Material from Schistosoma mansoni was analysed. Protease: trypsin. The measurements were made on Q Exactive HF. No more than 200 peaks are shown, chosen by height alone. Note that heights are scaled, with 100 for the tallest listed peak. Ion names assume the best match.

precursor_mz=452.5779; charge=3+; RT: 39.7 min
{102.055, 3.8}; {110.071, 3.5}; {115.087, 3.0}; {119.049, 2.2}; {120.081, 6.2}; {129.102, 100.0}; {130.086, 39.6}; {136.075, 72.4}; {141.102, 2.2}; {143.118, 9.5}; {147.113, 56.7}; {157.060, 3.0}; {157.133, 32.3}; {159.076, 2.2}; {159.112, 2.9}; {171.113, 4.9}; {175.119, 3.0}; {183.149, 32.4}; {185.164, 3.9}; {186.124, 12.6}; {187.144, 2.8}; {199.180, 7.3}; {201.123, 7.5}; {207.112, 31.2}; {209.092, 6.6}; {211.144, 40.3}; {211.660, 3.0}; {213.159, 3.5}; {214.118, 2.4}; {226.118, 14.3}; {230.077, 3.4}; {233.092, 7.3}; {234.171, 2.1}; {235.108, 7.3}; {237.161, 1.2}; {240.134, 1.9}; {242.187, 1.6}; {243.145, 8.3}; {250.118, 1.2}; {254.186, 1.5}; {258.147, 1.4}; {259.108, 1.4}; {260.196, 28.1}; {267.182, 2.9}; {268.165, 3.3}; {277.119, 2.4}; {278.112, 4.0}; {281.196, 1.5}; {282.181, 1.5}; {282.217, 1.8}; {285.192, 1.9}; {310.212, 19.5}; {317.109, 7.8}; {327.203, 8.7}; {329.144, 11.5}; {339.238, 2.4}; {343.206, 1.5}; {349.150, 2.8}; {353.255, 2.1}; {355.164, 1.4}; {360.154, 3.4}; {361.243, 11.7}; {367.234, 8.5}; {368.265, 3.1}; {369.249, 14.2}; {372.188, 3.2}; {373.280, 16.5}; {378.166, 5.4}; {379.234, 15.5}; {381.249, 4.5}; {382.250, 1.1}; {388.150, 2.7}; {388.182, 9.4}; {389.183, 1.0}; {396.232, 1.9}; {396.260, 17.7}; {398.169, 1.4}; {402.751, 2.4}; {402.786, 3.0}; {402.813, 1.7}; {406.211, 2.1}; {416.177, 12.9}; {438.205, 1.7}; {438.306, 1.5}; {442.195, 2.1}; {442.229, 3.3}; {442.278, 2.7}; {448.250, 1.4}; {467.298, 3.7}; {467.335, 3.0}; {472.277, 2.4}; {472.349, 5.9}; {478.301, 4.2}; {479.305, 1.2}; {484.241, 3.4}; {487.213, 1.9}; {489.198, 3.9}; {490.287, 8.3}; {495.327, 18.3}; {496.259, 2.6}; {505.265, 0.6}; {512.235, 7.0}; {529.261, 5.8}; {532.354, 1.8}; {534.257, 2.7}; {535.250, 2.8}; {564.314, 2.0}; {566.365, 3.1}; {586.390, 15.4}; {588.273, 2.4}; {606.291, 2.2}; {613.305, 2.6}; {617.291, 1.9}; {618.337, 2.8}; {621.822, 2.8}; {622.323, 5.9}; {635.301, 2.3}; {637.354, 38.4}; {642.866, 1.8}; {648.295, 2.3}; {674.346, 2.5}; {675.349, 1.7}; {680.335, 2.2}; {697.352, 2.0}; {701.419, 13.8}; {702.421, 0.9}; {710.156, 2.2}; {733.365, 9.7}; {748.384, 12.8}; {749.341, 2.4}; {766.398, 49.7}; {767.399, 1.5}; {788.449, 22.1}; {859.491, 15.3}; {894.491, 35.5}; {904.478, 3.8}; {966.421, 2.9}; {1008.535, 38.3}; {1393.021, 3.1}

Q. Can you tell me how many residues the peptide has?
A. Length: 11 residues.

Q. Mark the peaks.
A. [(147.113, "y1 +K"), (260.196, "y2 +L"), (361.243, "y3 +T"), (490.287, "y4 +E"), (637.354, "y5 +F"), (766.398, "y6 +E"), (894.491, "y7 +K"), (1008.535, "y8 +N"), (621.822, "y10^2+ +AY"), (129.102, "y1-18"), (130.086, "y1-17"), (242.187, "y2-18"), (472.277, "y4-18"), (748.384, "y6-18"), (496.259, "y8-17^2+"), (613.305, "y10-17^2+"), (157.133, "a2"), (349.150, "int(AYN)"), (360.154, "int(FET-18)"), (372.188, "int(NKE)"), (378.166, "int(FET)"), (406.211, "int(YNK)"), (534.257, "int(KEFE)"), (535.250, "int(YNKE)"), (102.055, "E immonium"), (120.081, "F immonium"), (136.075, "Y immonium"), (767.399, "y6 M+1")]

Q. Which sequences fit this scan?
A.
  IAYNKEFETLK (prob. 99%)
Probable second peptide in the scan: GKPLVASDNVLIK (3+, m/z 451.94): b2 186.124, y3 373.280, b4 396.260, y4 472.349, b5 495.327, b6 566.365, y5 586.390, y6 701.419, y7 788.449, y8 859.491